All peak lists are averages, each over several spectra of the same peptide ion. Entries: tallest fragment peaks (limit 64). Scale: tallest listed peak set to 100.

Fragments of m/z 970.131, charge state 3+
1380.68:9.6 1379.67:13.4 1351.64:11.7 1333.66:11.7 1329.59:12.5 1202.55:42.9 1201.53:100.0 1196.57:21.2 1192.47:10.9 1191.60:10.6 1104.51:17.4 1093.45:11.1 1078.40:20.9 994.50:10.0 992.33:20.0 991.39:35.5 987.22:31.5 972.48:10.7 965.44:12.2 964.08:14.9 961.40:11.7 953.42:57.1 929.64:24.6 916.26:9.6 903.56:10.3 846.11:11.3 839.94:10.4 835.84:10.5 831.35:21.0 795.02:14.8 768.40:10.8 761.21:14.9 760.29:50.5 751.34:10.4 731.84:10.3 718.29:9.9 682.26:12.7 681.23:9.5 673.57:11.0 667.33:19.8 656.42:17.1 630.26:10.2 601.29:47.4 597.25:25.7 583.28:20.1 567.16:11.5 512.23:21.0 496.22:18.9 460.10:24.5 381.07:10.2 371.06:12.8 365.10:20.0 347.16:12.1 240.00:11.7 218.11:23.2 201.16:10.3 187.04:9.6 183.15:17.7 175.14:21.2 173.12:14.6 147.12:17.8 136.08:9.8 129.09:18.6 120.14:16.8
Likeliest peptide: VTGDGEDKYLIATSEQPLC(+57.02)AYHLGDR [99%]
Calculated mass: 2907.3709 Da; Cleavages seen: 15 of 25; Residues whose order the peaks leave open: V1-T2, G3-Y9, A12-T13, S14-E15, G24-D25
Assignments:
136.08  Imm-Y
173.12  a(2)
175.14  y(1)
183.15  b(2)-H2O
201.16  b(2)
240.00  b(3)-H2O
347.16  y(3)
460.10  y(4)
496.22  y(8)²⁺
597.25  y(5)
601.29  y(10)²⁺
682.26  b(13)²⁺
760.29  y(6)
761.21  y(6)+i
831.35  y(7)
965.44  b(9)
972.48  y(17)²⁺
991.39  y(8)
992.33  y(8)+i
1078.40  b(10)
1104.51  y(9)
1191.60  b(11)
1201.53  y(10)
1202.55  y(10)+i
1329.59  y(11)

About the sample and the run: Derived from Zea mays. Fragmentation mode: HCD. The fragment scans are low resolution (about ±0.5 m/z).